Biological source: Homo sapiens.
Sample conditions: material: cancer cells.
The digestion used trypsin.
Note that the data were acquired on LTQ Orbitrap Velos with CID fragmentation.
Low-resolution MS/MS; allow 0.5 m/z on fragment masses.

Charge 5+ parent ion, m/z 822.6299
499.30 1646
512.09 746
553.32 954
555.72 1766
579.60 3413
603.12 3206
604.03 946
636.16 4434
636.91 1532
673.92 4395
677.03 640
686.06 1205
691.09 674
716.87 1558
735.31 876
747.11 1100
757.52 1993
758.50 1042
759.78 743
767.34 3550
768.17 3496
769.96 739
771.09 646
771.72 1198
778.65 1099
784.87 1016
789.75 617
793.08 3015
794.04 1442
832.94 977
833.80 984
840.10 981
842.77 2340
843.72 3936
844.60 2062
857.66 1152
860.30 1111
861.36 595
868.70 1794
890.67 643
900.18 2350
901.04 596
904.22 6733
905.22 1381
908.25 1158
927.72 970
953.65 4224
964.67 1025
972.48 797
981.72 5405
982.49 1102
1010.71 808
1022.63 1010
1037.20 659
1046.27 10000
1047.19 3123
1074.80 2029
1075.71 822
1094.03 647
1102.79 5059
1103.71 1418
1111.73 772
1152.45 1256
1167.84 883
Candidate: KGNYAERVGAGAPVYMAAVLEYLTAEILELAGNAARDNK, good
PTMs: none
Precursor mass error: +1.9 ppm
Intensity explained: 40%
Bond coverage: 7 of 38
Observed mass: 4108.113 Da
Order taken from the database: K1-Y15, L20-E21, Y22-L28, E29-A34, A35-K39
Labelled peaks: [(1046.27, "b10 or y19^2"), (904.22, "b18^2"), (1102.79, "y20^2"), (673.92, "y6 or b20^3"), (953.65, "b19^2"), (767.34, "b15^2"), (579.60, "y11^2"), (603.12, "y5"), (900.18, "b8-H2O or y17^2"), (1074.80, "b21^2"), (1152.45, "y21^2"), (832.94, "b16^2"), (604.03, "y5+i")]